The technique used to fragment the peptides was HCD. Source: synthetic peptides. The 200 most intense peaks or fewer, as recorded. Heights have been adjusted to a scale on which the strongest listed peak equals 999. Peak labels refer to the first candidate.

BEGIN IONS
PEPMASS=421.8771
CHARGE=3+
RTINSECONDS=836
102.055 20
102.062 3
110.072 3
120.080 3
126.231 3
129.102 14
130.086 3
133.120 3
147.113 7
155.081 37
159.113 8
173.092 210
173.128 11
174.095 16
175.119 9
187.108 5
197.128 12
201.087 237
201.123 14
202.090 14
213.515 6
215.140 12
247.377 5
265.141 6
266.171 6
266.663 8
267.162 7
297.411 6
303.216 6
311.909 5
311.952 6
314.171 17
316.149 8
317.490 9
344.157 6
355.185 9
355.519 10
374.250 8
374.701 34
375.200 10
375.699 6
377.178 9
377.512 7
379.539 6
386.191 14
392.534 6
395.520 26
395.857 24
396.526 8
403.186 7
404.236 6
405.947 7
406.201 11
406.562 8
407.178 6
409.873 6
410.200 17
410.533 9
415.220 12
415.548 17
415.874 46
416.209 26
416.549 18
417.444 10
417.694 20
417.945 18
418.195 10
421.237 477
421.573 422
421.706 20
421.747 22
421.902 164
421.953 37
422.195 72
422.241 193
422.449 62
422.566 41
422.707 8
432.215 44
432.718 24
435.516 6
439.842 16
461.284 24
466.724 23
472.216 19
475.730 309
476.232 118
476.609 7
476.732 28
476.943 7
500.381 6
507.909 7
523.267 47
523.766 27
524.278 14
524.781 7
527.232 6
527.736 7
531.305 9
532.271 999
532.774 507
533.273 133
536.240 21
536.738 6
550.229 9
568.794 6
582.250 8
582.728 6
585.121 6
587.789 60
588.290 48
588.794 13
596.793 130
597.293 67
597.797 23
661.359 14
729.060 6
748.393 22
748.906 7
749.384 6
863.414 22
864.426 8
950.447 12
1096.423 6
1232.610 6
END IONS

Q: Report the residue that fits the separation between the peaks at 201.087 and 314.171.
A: Here the gap is 113.084, a match for leucine or isoleucine (L/I) with its residue mass of 113.084.

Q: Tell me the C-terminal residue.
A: It is lysine (K).

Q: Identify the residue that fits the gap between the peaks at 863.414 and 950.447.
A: The two peaks differ by 87.033; this matches serine (S), residue mass 87.032.

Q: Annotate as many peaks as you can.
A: 147.113 is y1 +K, 303.216 is y2 +R, 374.250 is y3 +A, 461.284 is y4 +S, 266.663 is y5(2+) +A, 661.359 is y6 +E, 748.393 is y7 +S, 374.701 is y7(2+), 863.414 is y8 +D, 432.215 is y8(2+), 950.447 is y9 +S, 475.730 is y9(2+), 317.490 is y9(3+), 532.271 is y10(2+) +L, 355.185 is y10(3+), 596.793 is y11(2+) +E, 201.087 is b2 +AE, 314.171 is b3 +L, 129.102 is y1-H2O, 130.086 is y1-NH3, 466.724 is y9-H2O(2+), 523.267 is y10-H2O(2+), 587.789 is y11-H2O(2+), 173.092 is a2, 415.874 is p-H2O(3+), 173.128 is internal-LS-CO, 201.123 is internal-LS, 316.149 is internal-LSD, 102.055 is Imm-E, 174.095 is a2 M+1, 202.090 is b2 M+1, 355.519 is y10(3+) M+1, 375.200 is y7(2+) M+1, 375.699 is y7(2+) M+2, 416.209 is p-H2O(3+) M+1, 432.718 is y8(2+) M+1, 476.232 is y9(2+) M+1, 476.732 is y9(2+) M+2, 523.766 is y10-H2O(2+) M+1, 532.774 is y10(2+) M+1, 533.273 is y10(2+) M+2, 588.290 is y11-H2O(2+) M+1, 588.794 is y11-H2O(2+) M+2, 597.293 is y11(2+) M+1, 597.797 is y11(2+) M+2

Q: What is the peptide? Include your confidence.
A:
* AELSDSEASARK [99%]